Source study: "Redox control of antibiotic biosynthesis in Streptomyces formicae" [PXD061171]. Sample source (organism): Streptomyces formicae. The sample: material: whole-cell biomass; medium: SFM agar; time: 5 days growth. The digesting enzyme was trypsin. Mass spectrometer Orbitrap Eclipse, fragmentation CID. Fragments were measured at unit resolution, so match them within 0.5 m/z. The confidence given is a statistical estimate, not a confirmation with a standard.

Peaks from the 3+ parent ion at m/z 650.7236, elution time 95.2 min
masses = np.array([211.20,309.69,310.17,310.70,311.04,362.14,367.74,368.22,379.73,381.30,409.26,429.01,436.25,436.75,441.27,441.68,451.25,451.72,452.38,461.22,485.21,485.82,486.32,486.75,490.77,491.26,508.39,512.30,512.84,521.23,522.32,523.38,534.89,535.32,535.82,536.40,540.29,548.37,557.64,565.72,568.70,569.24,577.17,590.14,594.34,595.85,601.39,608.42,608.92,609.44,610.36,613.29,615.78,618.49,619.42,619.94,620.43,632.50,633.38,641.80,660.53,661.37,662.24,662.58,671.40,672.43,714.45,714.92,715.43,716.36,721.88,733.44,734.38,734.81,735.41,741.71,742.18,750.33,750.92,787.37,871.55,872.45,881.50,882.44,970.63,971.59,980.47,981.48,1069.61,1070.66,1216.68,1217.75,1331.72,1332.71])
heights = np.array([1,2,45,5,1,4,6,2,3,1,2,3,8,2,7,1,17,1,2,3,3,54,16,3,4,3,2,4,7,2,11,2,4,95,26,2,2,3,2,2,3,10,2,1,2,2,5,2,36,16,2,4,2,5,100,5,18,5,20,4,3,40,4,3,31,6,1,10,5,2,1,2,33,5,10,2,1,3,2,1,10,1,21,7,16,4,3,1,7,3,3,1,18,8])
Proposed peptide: [TMTpro]-DAGIPLVVFDPAK[TMTpro] (99%)
PTMs: a TMTpro tag on the N-terminus and a TMTpro tag on K13; Molecular formula: C79[13C]14H150N16[15N]4O24; Calculated mass: 1949.1483 Da; Explained intensity: 69%; Cleavages seen: 10 of 12; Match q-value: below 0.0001; From protein: Heme ABC transporter, cell surface heme and hemoprotein receptor HmuT (KY5_2270, A0A291Q6W2); Neutral mass: 1949.149 Da
Fragment matches:
451.25 y1
522.32 y2
619.42 y3
310.17 y3++
734.38 y4
367.74 y4++
881.50 y5
441.27 y5++
980.47 y6
490.77 y6++
540.29 y7++
491.26 b2
548.37 b3
661.37 b4
871.55 b6
436.25 b6++
970.63 b7
485.82 b7++
1069.61 b8
535.32 b8++
1216.68 b9
608.92 b9++
1331.72 b10
714.92 b11++
601.39 y3-H2O
633.38 a4
523.38 y2 13C
662.24 b4 13C
872.45 b6 13C
882.44 y5 13C
971.59 b7 13C
981.48 y6 13C
1070.66 b8 13C
1217.75 b9 13C
1332.71 b10 13C